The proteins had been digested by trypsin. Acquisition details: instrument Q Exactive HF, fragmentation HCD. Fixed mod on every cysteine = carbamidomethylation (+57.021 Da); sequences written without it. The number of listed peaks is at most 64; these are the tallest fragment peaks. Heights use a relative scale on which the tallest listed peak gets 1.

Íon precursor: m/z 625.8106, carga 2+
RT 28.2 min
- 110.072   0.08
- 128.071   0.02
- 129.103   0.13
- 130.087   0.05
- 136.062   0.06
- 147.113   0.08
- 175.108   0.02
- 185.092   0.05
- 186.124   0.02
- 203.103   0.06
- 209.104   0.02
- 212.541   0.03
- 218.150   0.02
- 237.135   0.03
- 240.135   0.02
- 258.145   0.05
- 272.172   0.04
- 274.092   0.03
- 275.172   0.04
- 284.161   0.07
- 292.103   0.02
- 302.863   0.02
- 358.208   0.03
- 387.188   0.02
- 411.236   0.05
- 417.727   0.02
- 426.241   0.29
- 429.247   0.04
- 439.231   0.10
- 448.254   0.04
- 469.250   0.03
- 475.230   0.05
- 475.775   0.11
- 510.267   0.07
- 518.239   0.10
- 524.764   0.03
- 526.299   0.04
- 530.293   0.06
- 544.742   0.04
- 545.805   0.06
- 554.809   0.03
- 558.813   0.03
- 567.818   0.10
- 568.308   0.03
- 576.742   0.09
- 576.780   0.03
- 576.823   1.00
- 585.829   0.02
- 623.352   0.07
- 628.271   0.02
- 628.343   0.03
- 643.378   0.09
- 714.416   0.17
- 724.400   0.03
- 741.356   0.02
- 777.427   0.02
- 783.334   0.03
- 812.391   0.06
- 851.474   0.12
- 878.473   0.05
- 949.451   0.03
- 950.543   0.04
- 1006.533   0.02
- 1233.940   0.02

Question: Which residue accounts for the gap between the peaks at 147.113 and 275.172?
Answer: Peak-to-peak difference 128.059; matches glutamine (Q), residue mass 128.059.

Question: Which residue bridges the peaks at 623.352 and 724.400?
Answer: A gap of 101.048 fits threonine (T), residue mass 101.048.

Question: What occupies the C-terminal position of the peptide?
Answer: Lysine, symbol K.

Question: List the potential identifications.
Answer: {"TTVHAITAT[Phospho]QK": "95%"}

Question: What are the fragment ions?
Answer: {"110.072": "Imm-H", "129.103": "y1-H2O", "130.087": "y1-NH3", "147.113": "y1", "175.108": "a2", "185.092": "b2-H2O", "203.103": "b2", "209.104": "internal HA", "237.135": "internal VH", "258.145": "y2-NH3", "275.172": "y2", "284.161": "b3-H2O", "358.208": "y3-H3PO4", "411.236": "a4", "426.241": "y8-H3PO4++", "429.247": "y4-H3PO4", "439.231": "b4", "475.230": "y8++", "475.775": "y9-H3PO4++", "510.267": "b5", "524.764": "y9++", "526.299": "y10-H3PO4++", "530.293": "y5-H3PO4", "576.823": "precursor-H3PO4++", "623.352": "b6", "628.271": "y5", "643.378": "y6-H3PO4", "714.416": "y7-H3PO4", "724.400": "b7", "741.356": "y6", "777.427": "b8-H2O", "812.391": "y7", "851.474": "y8-H3PO4", "878.473": "b9-H3PO4", "949.451": "y8", "950.543": "y9-H3PO4", "1006.533": "b10-H3PO4"}

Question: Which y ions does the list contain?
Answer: y1, y2, y5, y6, y7, y8 and y9.

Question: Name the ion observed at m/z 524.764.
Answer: m/z 524.764 = y9++; the last 9 residues (VHAITATQK), charge 2+.

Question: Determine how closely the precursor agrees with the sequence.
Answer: Theoretical m/z = 625.8107, thus error = -0.1 ppm.

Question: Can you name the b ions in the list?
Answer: b2, b4, b5, b6 and b7.